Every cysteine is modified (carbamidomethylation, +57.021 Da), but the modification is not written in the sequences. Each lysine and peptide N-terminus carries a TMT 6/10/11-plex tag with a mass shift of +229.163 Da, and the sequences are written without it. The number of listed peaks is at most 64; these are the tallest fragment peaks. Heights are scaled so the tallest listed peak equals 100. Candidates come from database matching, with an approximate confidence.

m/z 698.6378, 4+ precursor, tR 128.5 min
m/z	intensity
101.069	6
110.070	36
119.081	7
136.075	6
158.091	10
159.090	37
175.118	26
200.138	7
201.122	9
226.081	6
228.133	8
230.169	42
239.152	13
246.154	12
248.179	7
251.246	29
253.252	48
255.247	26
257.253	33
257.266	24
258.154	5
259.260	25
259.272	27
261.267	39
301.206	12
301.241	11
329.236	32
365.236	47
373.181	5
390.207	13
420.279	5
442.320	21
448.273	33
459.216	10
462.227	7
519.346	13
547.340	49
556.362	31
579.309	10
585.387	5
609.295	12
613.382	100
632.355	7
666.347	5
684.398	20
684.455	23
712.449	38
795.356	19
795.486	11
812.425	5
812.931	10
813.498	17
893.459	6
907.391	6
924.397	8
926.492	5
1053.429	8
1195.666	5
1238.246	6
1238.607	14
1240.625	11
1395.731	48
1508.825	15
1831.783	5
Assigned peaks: 175.12 [y1 +R], 390.21 [y4 +GGT], 666.35 [y6 +YI], 1508.83 [y12], 812.43 [y13++ +D], 329.24 [b1 +V], 442.32 [b2 +L], 556.36 [b3 +N], 613.38 [b4 +G], 712.45 [b5 +V], 813.50 [b6 +T], 158.09 [y1-NH3], 258.15 [y2-H2O], 373.18 [y4-NH3], 795.49 [b6-H2O], 301.24 [a1], 585.39 [a4], 684.46 [a5], 228.13 [int IGG], 101.07 [Imm-Q], 136.08 [Imm-Y], 230.17 [tag ion]
Call: VLNGVTQNLDISNGNKYIGGTR
Assignment confidence: 99%
Mods: only the fixed ones | Formula: C115[13C]8H205N33[15N]2O38 | Calculated monoisotopic mass: 2790.5394 Da | Precursor error: -6.2 ppm | Explained intensity: 36% | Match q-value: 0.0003 | Source protein: Hemicentin (MGAL_10B047027, A0A8B6FU41) | Observed mass: 2790.522 Da

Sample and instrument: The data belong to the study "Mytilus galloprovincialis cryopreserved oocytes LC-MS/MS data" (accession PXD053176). Sample species: Mytilus galloprovincialis. Sample details: material: oocytes; multiplexed conditions: seawater control, DMSO 1.5 M, ethylene glycol 1.5 M, each cryoprotectant with flash freezing or monitored slow freezing; fraction: 7. Proteolysis: trypsin. Measurements were performed with LTQ Orbitrap Elite as the instrument.